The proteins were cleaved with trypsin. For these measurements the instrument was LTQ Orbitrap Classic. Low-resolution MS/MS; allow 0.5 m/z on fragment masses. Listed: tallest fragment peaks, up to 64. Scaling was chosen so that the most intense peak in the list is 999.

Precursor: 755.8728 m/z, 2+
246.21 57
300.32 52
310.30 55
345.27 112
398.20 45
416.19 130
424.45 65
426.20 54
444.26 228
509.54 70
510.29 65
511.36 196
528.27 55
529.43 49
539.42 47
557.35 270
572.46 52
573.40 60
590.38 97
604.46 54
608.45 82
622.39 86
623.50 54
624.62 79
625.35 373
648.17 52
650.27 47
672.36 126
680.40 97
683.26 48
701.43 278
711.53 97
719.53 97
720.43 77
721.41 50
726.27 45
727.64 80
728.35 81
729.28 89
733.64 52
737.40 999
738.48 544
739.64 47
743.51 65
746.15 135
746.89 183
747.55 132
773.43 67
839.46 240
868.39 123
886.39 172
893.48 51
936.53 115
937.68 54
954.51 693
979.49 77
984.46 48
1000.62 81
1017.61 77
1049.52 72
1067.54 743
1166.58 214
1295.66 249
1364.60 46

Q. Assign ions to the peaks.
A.
310.30 y2 +YK
424.45 y3 +N
511.36 y4 +S
625.35 y5 +N
839.46 y7 +TI
954.51 y8 +D
1067.54 y9 +I
1166.58 y10 +V
1295.66 y11 +E
345.27 b3 +SQE
444.26 b4 +V
557.35 b5 +I
672.36 b6 +D
773.43 b7 +T
886.39 b8 +I
1000.62 b9 +N
1364.60 b12 +SNY
936.53 y8-18
1049.52 y9-18
426.20 b4-18
539.42 b5-18
868.39 b8-18
416.19 a4
746.89 prec-18^2
937.68 y8-18 13C

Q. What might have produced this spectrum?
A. SQEVIDTINSNYK
ID confidence: 99%

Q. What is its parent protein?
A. Pyruvate dehydrogenase (BatF92_31710, A0A679H9P0), residues 585 to 597; it is shared, with other genes numbering 12.

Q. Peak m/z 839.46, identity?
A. m/z 839.46 is assigned as y7, that is, the last 7 residues (TINSNYK), charge 1+.